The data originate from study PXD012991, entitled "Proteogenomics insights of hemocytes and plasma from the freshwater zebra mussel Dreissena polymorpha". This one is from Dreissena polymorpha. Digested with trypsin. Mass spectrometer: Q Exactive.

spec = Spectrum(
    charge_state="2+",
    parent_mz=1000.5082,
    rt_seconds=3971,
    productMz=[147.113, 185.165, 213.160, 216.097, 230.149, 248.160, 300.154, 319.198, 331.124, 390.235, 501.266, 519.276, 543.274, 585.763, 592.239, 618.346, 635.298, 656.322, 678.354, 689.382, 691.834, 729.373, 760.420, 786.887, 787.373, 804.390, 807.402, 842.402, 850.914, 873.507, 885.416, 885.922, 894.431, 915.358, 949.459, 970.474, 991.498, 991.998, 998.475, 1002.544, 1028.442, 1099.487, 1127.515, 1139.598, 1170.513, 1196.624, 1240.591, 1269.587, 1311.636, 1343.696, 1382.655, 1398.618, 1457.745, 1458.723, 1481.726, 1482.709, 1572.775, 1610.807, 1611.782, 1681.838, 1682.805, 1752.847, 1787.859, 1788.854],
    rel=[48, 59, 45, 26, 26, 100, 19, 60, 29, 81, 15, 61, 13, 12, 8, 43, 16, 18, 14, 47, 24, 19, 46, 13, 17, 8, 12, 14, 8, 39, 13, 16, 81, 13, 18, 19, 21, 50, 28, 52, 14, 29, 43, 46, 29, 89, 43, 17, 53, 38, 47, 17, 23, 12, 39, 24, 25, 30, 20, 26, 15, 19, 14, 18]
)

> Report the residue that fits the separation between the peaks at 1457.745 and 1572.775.
They sit 115.030 apart, and that matches aspartate (D) (residue mass 115.027).

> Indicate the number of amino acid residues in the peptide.
A total of 19 residues.

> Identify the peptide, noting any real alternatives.
LVSQDNFGHELAAVEAATK [0.99]

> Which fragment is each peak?
y2+ (248.160); y12+ (1196.624); y17++ (894.431); y4+ (390.235); y5+ (519.276); y3+ (319.198); a2+ (185.165); b12+ (1311.636); y10+ (1002.544); parent-NH3++ (991.998); y1+ (147.113); b13+ (1382.655); y7+ (689.382); y8+ (760.420); y11+ (1139.598); b2+ (213.160); b10+ (1127.515); b11+ (1240.591); y6+ (618.346); b14+ (1481.726); y9+ (873.507); y13+ (1343.696); int SQD (331.124); b9+ (998.475); y2-H2O+ (230.149); b16+ (1681.838); int SQ (216.097); y15+ (1572.775); b13++ (691.834); y14+ (1457.745); parent-H2O++ (991.498); a9+ (970.474); int AVE (300.154); y14++ (729.373); b17+ (1752.847); b12++ (656.322); y17+ iso1 (1788.854); b7-NH3+ (787.373); y17-NH3++ (885.922); y16-H2O+ (1682.805); y5-H2O+ (501.266); y17+ (1787.859); y16-NH3++ (842.402); y17-H2O++ (885.416); y15++ (786.887); b5+ (543.274); y16++ (850.914); b7+ (804.390)

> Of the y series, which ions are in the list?
y1, y2, y3, y4, y5, y6, y7, y8, y9, y10, y11, y12, y13, y14, y15, y16 and y17.